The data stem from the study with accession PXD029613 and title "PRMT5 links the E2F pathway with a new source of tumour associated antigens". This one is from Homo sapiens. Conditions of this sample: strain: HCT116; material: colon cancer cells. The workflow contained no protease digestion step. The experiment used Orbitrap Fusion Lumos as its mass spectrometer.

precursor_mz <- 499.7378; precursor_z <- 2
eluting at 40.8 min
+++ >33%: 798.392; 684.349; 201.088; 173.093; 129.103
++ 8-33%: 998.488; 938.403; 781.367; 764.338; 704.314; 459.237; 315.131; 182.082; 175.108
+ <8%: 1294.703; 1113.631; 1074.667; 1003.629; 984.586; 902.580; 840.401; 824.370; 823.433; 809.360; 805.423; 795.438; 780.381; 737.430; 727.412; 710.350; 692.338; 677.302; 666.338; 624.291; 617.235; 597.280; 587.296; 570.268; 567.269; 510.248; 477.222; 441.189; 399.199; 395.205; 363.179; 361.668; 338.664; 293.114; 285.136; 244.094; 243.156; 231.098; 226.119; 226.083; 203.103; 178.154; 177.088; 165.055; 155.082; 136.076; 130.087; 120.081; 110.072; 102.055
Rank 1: AENPQHFGV (confident, 99%)
Modified residues: none
Neutral mass: 997.461 Da
Order not fixed by the main ion series: A1-E2, G8-V9
Annotated peaks: y6 (684.349) | y7 (798.392) | b2 (201.088) | a2 (173.093) | y4 (459.237) | y7-NH3 (781.367) | b3 (315.131) | y2 (175.108) | int PQH (363.179) | int PQHF (510.248) | imm. E (102.055) | y5 (587.296) | int NPQH (477.222) | int HF (285.136) | imm. F (120.081) | int EN-H2O (226.083) | int EN (244.094) | int PQHFG (567.269) | y5-NH3 (570.268) | b7 (824.370) | imm. H (110.072) | b6 (677.302) | int PQ (226.119)